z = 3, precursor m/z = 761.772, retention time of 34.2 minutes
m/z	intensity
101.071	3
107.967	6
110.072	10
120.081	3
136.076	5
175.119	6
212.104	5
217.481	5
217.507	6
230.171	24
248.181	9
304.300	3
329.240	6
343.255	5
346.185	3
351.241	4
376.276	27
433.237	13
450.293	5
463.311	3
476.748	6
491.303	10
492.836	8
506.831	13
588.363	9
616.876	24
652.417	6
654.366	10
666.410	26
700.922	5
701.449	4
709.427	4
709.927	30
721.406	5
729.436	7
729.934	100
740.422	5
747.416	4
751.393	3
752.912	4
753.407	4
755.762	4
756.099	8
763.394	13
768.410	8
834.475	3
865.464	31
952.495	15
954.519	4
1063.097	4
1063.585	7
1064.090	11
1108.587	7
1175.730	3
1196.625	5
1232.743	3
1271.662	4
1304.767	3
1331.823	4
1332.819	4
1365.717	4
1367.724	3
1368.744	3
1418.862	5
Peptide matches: {"[TMT6plex]-NK[TMT6plex]PTIYGVSPNYDK[TMT6plex]": 0.99}
Modified residues: a TMT 6/10/11-plex tag on the N-terminus, a TMT 6/10/11-plex tag on K2 and a TMT 6/10/11-plex tag on K14
Monoisotopic mass: 2282.2879 Da
Share of listed intensity explained: 54%
Backbone bonds with an ion: 11 of 13
Observed mass: 2282.294 Da
Interpreted peaks: {"Y immonium": 136.08, "int. PN": 212.10, "intact tag": 230.17, "b2^2": 351.24, "y1": 376.28, "y5^2": 433.24, "b4^2": 450.29, "y6^2": 476.75, "y2": 491.30, "b5^2": 506.83, "b6^2": 588.36, "b7^2": 616.88, "y3": 654.37, "b8^2": 666.41, "b9-H2O^2": 700.92, "b9^2": 709.93, "y4-NH3": 751.39, "p-H2O^3": 755.76, "p-NH3^3": 756.10, "y4": 768.41, "y5": 865.46, "y6": 952.50, "b13^2": 954.52, "y8": 1108.59, "b6": 1175.73, "b7": 1232.74, "y9": 1271.66, "b8": 1331.82, "b8 isotope": 1332.82, "y10-NH3": 1367.72, "b9": 1418.86}

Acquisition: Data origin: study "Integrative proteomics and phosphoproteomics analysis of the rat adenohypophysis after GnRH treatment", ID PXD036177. Source species: Rattus norvegicus. Experimental condition: material: adenohypophysis; multiplexed conditions: negative control and GnRH (gonadorelin) treated. Proteins were subjected to digestion with trypsin. Acquisition: HCD on Q Exactive HF.